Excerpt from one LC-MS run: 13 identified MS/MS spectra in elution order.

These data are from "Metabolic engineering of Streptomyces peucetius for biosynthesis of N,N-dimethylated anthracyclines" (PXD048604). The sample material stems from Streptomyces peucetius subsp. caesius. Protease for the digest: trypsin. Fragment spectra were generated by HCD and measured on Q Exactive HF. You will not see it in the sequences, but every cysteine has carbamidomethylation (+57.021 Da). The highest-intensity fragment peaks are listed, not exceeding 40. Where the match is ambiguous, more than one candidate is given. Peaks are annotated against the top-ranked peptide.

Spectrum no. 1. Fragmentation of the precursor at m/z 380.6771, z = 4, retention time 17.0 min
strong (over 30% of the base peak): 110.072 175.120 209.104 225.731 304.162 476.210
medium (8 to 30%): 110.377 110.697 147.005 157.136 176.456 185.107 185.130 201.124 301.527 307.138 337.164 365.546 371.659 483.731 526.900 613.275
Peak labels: 175.120 = y1+, 304.162 = y2+, 476.210 = y4+, 613.275 = y5+, 307.138 = y5++, 371.659 = y6++, 209.104 = b2+, 157.136 = int LA-CO, 185.130 = int LA, 337.164 = int HAQ, 110.072 = imm(H)
Top candidate: AHAQADLAEHGDER
Assignment confidence: strong, 90%
Modifications: none; Intensity explained: 64%; Order taken from the database: A1-H2, A3-A8, G11-D12

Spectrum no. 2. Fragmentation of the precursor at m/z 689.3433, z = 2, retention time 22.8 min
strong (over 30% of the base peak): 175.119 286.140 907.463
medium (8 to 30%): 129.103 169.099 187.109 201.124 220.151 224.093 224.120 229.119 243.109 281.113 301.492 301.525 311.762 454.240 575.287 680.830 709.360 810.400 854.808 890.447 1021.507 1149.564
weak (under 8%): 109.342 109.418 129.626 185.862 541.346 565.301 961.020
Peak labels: 175.119 = y1+, 565.301 = y4+, 709.360 = y6+, 810.400 = y7+, 907.463 = y8+, 454.240 = y8++, 1021.507 = y9+, 1149.564 = y11+, 575.287 = y11++, 229.119 = b2+, 286.140 = b3+, 890.447 = y8-NH3+, 201.124 = a2+, 680.830 = precursor-NH3++, 243.109 = int GAN
Top candidate: VEGANPTGSFKDR
Assignment confidence: very strong, 99%
Modifications: none; Intensity explained: 68%; Order taken from the database: V1-E2, G8-S9, F10-D12

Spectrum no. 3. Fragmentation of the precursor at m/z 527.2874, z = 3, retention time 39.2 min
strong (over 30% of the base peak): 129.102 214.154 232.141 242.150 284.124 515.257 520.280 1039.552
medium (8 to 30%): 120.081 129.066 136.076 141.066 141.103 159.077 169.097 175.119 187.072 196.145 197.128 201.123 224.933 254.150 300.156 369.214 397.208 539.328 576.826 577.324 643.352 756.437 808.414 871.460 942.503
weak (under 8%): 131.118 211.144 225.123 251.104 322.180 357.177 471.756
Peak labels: 175.119 = y1+, 232.141 = y2+, 515.257 = y5+, 643.352 = y6+, 322.180 = y6++, 756.437 = y7+, 871.460 = y8+, 942.503 = y9+, 471.756 = y9++, 1039.552 = y10+, 520.280 = y10++, 576.826 = y11++, 187.072 = b2+, 300.156 = b3+, 159.077 = a2+, 141.103 = int PA-CO, 169.097 = int PA, 211.144 = int IP, 214.154 = int IQ-CO, 242.150 = int IQ, 284.124 = int PAD, 357.177 = int DIQ, 397.208 = int IPAD, 577.324 = y11++ isotope
Top candidate: ADIQIPADIKPADGR
Assignment confidence: very strong, 99%
Modifications: none; Intensity explained: 73%; Order taken from the database: A1-D2, P11-D13

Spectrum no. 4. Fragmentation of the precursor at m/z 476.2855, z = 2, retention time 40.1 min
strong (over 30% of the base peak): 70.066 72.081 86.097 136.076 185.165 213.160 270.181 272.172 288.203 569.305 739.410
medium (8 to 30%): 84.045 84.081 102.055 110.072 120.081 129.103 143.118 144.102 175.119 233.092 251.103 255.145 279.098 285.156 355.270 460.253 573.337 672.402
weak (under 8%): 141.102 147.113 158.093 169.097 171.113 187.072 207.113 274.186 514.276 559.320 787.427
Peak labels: 175.119 = y1+, 272.172 = y2+, 569.305 = y5+, 285.156 = y5++, 739.410 = y7+, 213.160 = b2+, 270.181 = b3+, 158.093 = y1-NH3+, 255.145 = y2-NH3+, 185.165 = a2+, 141.102 = int PA-CO, 143.118 = int LG-CO, 169.097 = int PA, 171.113 = int LG, 70.066 = imm(P), 72.081 = imm(V), 84.045 = imm(E-H2O), 86.097 = imm(L/I), 102.055 = imm(E)
Top candidate: VLGLPAEPR
Assignment confidence: very strong, 99%
Modifications: none; Intensity explained: 68%; Order taken from the database: V1-L2, P5-E7
Another precursor seems to contribute: YDVIGDIR (2+, m/z 475.75): 279.098 = b2+, 288.203 = y2+, 460.253 = y4+, 573.337 = y5+, 672.402 = y6+, 787.427 = y7+

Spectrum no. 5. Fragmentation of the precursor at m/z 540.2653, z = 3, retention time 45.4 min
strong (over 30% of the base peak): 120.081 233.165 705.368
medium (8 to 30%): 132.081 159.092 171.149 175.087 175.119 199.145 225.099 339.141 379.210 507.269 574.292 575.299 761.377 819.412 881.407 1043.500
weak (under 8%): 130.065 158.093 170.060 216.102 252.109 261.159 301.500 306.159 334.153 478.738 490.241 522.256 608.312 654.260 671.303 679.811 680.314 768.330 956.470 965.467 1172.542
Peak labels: 175.119 = y1+, 379.210 = y3+, 507.269 = y4+, 608.312 = y5+, 705.368 = y6+, 819.412 = y7+, 956.470 = y8+, 478.738 = y8++, 1043.500 = y9+, 522.256 = y9++, 1172.542 = y10+, 679.811 = y11++, 261.159 = b2+, 158.093 = y1-NH3+, 490.241 = y4-NH3+, 671.303 = y11-NH3++, 233.165 = a2+, 225.099 = int SH, 252.109 = int HN, 306.159 = int FW-CO, 334.153 = int FW, 339.141 = int SHN, 120.081 = imm(F), 159.092 = imm(W), 680.314 = y11++ isotope
Top candidate: LFWESHNPTQGFR
Assignment confidence: very strong, 99%
Modifications: none; Intensity explained: 77%; Order taken from the database: L1-F2, G11-F12

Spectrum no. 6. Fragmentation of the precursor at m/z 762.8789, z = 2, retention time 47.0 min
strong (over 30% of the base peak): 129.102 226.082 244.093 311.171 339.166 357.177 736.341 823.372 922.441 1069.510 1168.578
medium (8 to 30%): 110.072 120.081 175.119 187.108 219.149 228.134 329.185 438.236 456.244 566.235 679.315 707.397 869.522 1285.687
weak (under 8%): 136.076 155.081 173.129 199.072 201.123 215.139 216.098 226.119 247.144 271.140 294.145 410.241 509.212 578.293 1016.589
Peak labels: 175.119 = y1+, 509.212 = y4+, 566.235 = y5+, 679.315 = y6+, 736.341 = y7+, 823.372 = y8+, 922.441 = y9+, 1069.510 = y10+, 1168.578 = y11+, 244.093 = b2+, 357.177 = b3+, 456.244 = b4+, 226.082 = b2-H2O+, 339.166 = b3-H2O+, 438.236 = b4-H2O+, 216.098 = a2+, 329.185 = a3+, 187.108 = int VS, 219.149 = int VF-CO, 228.134 = int NI, 247.144 = int VF, 120.081 = imm(F)
Top candidate: ENIVFVSGIGCSSR
Assignment confidence: very strong, 99%
Modifications: only the fixed ones; Intensity explained: 77%; Order taken from the database: E1-N2, C11-S13

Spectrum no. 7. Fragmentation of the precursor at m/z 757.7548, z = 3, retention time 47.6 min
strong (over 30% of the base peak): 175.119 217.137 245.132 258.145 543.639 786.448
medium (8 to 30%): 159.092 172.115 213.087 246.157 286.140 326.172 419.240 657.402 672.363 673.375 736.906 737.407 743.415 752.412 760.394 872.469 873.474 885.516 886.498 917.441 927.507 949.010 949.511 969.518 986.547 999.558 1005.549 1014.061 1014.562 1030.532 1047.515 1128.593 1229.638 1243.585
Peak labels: 175.119 = y1+, 419.240 = y3+, 736.906 = y14++, 872.469 = y16++, 1014.061 = y19++, 245.132 = b2+, 672.363 = y6-NH3+, 886.498 = y8-NH3+, 949.010 = y18-NH3++, 1005.549 = y19-NH3++, 217.137 = a2+, 286.140 = int GLD, 737.407 = y14++ isotope, 949.511 = y18-NH3++ isotope, 1014.562 = y19++ isotope
Top candidate: MILGLDRPTSGQVTIGGRPFR
Assignment confidence: strong, 90%
Modifications: none; Intensity explained: 45%; Order taken from the database: M1-I2, L3-L5, D6-R7, P8-R18, P19-F20

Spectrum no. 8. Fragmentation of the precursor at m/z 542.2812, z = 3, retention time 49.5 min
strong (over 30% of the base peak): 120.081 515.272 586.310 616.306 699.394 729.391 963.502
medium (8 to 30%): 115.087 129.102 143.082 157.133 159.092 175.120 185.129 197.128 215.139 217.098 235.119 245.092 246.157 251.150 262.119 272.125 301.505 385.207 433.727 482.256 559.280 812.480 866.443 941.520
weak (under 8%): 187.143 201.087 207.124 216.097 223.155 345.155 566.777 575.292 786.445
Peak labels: 175.120 = y1+, 246.157 = y2+, 559.280 = y5+, 616.306 = y6+, 729.391 = y7+, 866.443 = y8+, 433.727 = y8++, 963.502 = y9+, 482.256 = y9++, 575.292 = y10++, 262.119 = b2+, 566.777 = y10-NH3++, 245.092 = b2-NH3+, 345.155 = b3-H2O+, 187.143 = int TI-CO, 197.128 = int TI-H2O, 201.087 = int EA, 207.124 = int PH-CO, 215.139 = int TI, 216.097 = int NT, 223.155 = int HL-CO, 235.119 = int PH, 251.150 = int HL, 120.081 = imm(F), 159.092 = imm(W)
Top candidate: FNTIWPHLGPSEAR
Assignment confidence: very strong, 99%
Modifications: none; Intensity explained: 63%; Order taken from the database: F1-N2, T3-I4, P10-E12
Another precursor seems to contribute: AAELLAGPWR (2+, m/z 542.30): 143.082 = b2+, 272.125 = b3+, 385.207 = b4+, 515.272 = y4+, 586.310 = y5+, 699.394 = y6+, 812.480 = y7+, 941.520 = y8+

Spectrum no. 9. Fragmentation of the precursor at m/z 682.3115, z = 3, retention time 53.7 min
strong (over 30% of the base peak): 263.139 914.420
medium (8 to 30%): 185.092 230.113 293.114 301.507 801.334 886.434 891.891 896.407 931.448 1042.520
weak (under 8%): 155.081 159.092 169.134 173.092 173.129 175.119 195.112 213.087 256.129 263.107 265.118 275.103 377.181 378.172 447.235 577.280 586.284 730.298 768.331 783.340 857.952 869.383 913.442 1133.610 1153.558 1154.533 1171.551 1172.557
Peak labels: 263.139 = y2+, 378.172 = y3+, 730.298 = b6+, 801.334 = b7+, 914.420 = b8+, 1042.520 = b9+, 1171.551 = b10+, 586.284 = b10++, 891.891 = b15++, 783.340 = b7-H2O+, 896.407 = b8-H2O+, 1153.558 = b10-H2O+, 1154.533 = b10-NH3+, 577.280 = b10-H2O++, 173.092 = a2+, 185.092 = int DP-CO, 213.087 = int DP, 265.118 = int EY-CO, 275.103 = int EY-H2O, 293.114 = int EY, 1172.557 = b10+ isotope
Top candidate: EAERDEALKEYEGFDPF
Assignment confidence: strong, 90%
Modifications: none; Intensity explained: 67%; Order taken from the database: E1-E6, Y11-F14, P16-F17

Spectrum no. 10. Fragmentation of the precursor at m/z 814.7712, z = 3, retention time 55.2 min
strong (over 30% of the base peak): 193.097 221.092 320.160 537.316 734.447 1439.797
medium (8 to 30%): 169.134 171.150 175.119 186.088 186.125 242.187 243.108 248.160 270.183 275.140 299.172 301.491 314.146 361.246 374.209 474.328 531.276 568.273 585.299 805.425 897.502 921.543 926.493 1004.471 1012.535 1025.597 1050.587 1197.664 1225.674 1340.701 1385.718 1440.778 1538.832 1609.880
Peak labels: 248.160 = y2+, 361.246 = y3+, 474.328 = y4+, 734.447 = y6+, 897.502 = y7+, 1025.597 = y8+, 1225.674 = y10+, 1340.701 = y11+, 1439.797 = y12+, 1538.832 = y13+, 1609.880 = y14+, 926.493 = y16++, 1012.535 = y18++, 221.092 = b2+, 320.160 = b3+, 193.097 = a2+, 186.088 = int AN, 243.108 = int NQ, 270.183 = int AVV, 299.172 = int QAV, 314.146 = int ANQ, 374.209 = int PYL
Top candidate: GYVVTANQAVVDAEKYPYLITK
Assignment confidence: very strong, 99%
Modifications: none; Intensity explained: 69%; Order taken from the database: G1-Y2, T5-A6, N7-Q8, A13-E14, P17-Y18, T21-K22

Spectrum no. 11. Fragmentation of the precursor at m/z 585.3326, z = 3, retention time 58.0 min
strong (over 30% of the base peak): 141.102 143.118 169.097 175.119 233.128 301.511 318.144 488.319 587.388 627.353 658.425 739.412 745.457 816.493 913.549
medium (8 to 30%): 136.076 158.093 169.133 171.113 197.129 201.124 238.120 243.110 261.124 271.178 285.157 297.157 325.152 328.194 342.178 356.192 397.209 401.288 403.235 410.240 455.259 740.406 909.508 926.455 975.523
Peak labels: 175.119 = y1+, 401.288 = y3+, 488.319 = y4+, 587.388 = y5+, 658.425 = y6+, 745.457 = y7+, 816.493 = y8+, 913.549 = y9+, 171.113 = b2+, 285.157 = b3+, 356.192 = b4+, 455.259 = b5+, 158.093 = y1-NH3+, 271.178 = y2-NH3+, 143.118 = a2+, 141.102 = int PA-CO, 169.097 = int PA, 201.124 = int SL, 243.110 = int GNA, 342.178 = int GNAV
Top candidate: IGNAVGLDTPASAVSLLR
Assignment confidence: very strong, 99%
Modifications: none; Intensity explained: 60%; Order taken from the database: I1-G2, G6-T9

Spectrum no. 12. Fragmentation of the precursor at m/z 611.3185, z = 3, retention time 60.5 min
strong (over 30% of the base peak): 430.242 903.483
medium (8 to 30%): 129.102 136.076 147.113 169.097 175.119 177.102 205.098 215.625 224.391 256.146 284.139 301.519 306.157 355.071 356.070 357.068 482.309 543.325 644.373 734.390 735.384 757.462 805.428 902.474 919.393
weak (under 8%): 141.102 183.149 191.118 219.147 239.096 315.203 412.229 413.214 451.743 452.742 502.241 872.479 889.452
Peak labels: 175.119 = y1+, 430.242 = y4+, 215.625 = y4++, 543.325 = y5+, 644.373 = y6+, 757.462 = y7+, 872.479 = y8+, 412.229 = y4-H2O+, 413.214 = y4-NH3+, 129.102 = a2+, 502.241 = int PWFA
Top candidate: GVPWFASNTDLTIPSAR
Assignment confidence: strong, 90%
Modifications: none; Intensity explained: 41%; Order taken from the database: G1-T9, P14-A16

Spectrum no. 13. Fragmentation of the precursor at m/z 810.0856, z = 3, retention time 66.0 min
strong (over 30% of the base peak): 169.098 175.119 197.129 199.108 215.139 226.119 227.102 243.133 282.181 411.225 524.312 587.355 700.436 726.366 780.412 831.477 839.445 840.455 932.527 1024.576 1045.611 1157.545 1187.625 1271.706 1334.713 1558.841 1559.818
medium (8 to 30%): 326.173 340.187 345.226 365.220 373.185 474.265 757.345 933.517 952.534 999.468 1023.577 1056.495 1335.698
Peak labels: 175.119 = y1+, 345.226 = y3+, 474.265 = y4+, 587.355 = y5+, 700.436 = y6+, 831.477 = y7+, 932.527 = y8+, 1045.611 = y9+, 1271.706 = y11+, 757.345 = b7+, 999.468 = b9+, 1056.495 = b10+, 1157.545 = b11+, 340.187 = int PEL
Top candidate: GLREDGELEGTPELTMLLEGLR
Assignment confidence: very strong, 99%
Modifications: none; Intensity explained: 32%; Order taken from the database: G1-E7, L8-E9, P12-E13, G20-L21
Another precursor seems to contribute: LTEPAIEIPQFYALLTQNAHR (3+, m/z 809.11): 215.139 = b2+, 726.366 = y6+, 839.445 = y7+, 952.534 = y8+, 1023.577 = y9+